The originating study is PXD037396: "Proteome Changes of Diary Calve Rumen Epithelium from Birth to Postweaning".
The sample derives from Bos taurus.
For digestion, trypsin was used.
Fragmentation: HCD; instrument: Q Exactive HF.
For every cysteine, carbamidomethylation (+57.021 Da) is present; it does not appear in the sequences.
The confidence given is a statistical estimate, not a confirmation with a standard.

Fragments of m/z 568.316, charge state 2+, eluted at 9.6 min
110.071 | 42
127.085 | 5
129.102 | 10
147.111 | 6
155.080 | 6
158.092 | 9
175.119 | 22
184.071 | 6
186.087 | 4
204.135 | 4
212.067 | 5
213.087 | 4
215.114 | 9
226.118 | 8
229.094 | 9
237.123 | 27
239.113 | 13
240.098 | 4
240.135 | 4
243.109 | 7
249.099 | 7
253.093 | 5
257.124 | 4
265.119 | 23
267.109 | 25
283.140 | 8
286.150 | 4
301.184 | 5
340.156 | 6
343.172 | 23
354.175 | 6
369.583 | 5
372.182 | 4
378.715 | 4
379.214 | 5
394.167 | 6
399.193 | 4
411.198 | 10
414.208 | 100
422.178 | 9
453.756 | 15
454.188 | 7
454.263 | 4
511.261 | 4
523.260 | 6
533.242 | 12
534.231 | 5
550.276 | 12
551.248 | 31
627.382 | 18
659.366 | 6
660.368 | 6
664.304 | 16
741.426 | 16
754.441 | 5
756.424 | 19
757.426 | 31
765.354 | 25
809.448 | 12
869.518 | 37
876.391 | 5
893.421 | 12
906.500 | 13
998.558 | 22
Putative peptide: HEKNPELLR
Certainty: 99%
Mods: none
Formula: C49H82N16O15
Share of listed intensity explained: 26%
Cleavages seen: 5 of 8
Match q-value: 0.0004
Protein: Envoplakin (EVPL, E1B9N6)
Position in protein: 1254-1262
Species: Bos taurus
Precursor neutral mass: 1134.617 Da
Fragment annotation:
110.071  Imm-H
158.092  y1-NH3
175.119  y1
239.113  a2
249.099  b2-H2O
267.109  b2
627.382  y5
741.426  y6
869.518  y7
998.558  y8